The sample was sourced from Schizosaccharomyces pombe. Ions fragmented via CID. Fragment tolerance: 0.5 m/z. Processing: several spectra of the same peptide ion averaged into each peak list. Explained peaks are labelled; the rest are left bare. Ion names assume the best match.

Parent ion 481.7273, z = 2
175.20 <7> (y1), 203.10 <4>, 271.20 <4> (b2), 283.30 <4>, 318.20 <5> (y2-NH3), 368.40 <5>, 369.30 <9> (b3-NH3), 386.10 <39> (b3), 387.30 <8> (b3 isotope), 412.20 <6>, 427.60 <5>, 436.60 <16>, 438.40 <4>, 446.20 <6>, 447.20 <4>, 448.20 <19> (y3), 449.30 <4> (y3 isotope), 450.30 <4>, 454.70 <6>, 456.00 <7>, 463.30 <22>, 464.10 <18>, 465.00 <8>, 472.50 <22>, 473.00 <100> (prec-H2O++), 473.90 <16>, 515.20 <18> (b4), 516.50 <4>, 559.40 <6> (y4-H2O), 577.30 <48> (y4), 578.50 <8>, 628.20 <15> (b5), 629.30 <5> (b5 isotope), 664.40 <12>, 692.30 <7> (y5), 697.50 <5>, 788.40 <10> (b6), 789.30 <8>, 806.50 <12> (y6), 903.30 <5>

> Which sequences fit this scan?
RNDEIC[+57.0215]R 99%

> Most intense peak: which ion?
You are looking at prec-H2O++ at m/z 473.00, which corresponds to the whole peptide after loss of water.